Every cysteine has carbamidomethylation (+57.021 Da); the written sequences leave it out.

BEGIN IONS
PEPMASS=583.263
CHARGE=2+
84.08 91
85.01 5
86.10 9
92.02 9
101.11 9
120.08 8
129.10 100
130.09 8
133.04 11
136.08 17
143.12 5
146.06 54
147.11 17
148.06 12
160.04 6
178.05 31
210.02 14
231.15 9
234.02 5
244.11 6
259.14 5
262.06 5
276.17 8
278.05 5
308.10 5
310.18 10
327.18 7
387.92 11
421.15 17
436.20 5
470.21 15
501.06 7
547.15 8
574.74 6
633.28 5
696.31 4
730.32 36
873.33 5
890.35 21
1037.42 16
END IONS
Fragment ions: imm K-NH3 (84.08) | a1 (101.11) | imm F (120.08) | y1-H2O (129.10) | y1-NH3 (130.09) | imm C(cam) (133.04) | imm Y (136.08) | y1 (147.11) | b2-NH3 (259.14) | b2 (276.17) | y2 (310.18) | internal CPY (421.15) | b3 (436.20) | y3 (470.21) | precursor-NH3 2+ (574.74) | y4 (633.28) | b5 (696.31) | y5 (730.32) | y6-NH3 (873.33) | y6 (890.35) | y7 (1037.42)
Proposed sequence: KFCPYCYK (firm)
Mods: only the fixed ones
Share of listed intensity explained: 66%
Bonds covered: 7 of 7
Protein: Large ribosomal subunit protein bL33c (rpl33, P56796)
Residues: 50-57
Precursor neutral mass: 1164.511 Da
Residues the ladder does not order: none

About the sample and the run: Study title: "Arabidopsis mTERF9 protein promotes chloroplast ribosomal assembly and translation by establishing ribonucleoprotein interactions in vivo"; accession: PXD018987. Sample source (organism): Arabidopsis thaliana. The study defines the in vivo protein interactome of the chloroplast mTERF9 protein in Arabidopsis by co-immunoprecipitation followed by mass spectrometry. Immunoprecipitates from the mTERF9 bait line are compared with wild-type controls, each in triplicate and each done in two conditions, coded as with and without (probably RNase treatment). Acquired on Q Exactive.